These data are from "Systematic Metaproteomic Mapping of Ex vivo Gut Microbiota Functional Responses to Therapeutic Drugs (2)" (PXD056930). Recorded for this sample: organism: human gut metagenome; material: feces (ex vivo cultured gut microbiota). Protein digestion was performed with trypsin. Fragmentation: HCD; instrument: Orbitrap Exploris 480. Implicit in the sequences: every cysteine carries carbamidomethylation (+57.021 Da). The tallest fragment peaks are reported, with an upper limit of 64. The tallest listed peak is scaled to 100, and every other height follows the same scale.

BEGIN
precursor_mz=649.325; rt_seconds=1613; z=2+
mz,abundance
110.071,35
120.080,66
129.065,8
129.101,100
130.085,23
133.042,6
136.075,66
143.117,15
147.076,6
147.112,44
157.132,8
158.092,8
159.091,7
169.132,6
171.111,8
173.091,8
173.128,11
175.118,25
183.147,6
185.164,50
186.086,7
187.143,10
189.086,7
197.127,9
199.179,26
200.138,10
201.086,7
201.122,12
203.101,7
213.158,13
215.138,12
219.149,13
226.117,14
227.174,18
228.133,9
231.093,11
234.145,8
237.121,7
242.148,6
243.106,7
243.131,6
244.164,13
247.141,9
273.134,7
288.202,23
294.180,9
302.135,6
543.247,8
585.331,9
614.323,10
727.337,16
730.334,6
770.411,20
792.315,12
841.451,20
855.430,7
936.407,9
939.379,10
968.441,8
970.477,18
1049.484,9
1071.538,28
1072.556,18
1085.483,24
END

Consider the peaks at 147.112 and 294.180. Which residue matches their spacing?
Subtraction gives 147.068, which matches the residue mass of phenylalanine (F) (147.068).

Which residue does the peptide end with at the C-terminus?
K (lysine).

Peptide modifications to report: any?
None.

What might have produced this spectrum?
LVDDKGNDFFK [almost certain]

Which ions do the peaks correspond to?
{"immonium F": 120.08, "y1-H2O": 129.10, "y1-NH3": 130.09, "y1": 147.11, "a2": 185.16, "b2": 213.16, "y2": 294.18, "y9++": 543.25, "y6": 727.34, "y7": 855.43, "y9": 1085.48}

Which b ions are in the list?
b2.

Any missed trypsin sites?
1 skipped, after K5.

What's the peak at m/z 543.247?
m/z 543.247, ion y9++, the last 9 residues (DDKGNDFFK), charge 2+.

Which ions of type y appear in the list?
y1, y2, y6, y7 and y9.